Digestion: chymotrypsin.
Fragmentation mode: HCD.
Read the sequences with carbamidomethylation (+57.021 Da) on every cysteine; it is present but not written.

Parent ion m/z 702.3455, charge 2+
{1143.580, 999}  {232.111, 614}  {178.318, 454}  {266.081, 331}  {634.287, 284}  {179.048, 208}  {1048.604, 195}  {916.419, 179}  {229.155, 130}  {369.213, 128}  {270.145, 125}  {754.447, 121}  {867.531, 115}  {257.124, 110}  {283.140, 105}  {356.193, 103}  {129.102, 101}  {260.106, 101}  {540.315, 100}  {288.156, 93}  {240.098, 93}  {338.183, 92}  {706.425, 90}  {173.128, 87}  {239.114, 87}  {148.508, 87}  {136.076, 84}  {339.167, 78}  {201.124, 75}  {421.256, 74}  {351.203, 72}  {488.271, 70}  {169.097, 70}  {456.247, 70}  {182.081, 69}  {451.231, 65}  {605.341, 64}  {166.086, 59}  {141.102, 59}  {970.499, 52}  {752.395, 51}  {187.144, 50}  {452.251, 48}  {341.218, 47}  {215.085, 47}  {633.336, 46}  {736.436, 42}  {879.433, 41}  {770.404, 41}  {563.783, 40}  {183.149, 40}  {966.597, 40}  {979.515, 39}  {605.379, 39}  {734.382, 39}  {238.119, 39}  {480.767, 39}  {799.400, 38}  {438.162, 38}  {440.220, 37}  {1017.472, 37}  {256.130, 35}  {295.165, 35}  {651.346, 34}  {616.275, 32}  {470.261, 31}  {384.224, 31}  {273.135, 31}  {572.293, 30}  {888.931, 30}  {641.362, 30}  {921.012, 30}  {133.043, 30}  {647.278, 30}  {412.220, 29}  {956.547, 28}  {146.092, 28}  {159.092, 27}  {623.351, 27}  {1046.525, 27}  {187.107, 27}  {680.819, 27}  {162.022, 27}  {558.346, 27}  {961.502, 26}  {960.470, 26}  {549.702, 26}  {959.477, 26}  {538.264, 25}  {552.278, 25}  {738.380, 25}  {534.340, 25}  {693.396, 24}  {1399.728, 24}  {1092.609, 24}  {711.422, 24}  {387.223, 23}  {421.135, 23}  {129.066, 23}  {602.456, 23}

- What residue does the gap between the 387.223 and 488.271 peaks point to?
  Between the peaks lies a gap of 101.048, matching threonine (T), for which the residue mass is 101.048.

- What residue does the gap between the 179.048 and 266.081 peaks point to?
  The distance between the peaks is 87.033, which fits the residue mass of serine (S), 87.032.

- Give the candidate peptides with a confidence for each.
  SLSVTPGQPASISC
P(correct): 99%
Close rivals: none

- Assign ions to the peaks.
  133.043 -> imm C(cam); 173.128 -> a2; 179.048 -> y1; 201.124 -> b2; 238.119 -> int(TPG-H2O); 256.130 -> int(TPG); 266.081 -> y2; 270.145 -> b3-H2O; 283.140 -> int(PGQ); 288.156 -> b3; 369.213 -> b4-H2O; 387.223 -> b4; 451.231 -> int(PGQPA); 456.247 -> int(PASIS); 470.261 -> b5-H2O; 488.271 -> b5; 538.264 -> int(PGQPAS); 616.275 -> y6-H2O; 634.287 -> y6; 752.395 -> b8-H2O; 770.404 -> b8; 916.419 -> y9; 1017.472 -> y10

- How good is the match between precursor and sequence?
  The theoretical m/z is 702.3454, which gives an error of +0.2 ppm.

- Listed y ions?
  y1, y2, y6, y9 and y10.

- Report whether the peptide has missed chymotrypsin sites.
  The missed-cleavage count is 1, with no cut after L2.

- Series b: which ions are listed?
  b2, b3, b4, b5 and b8.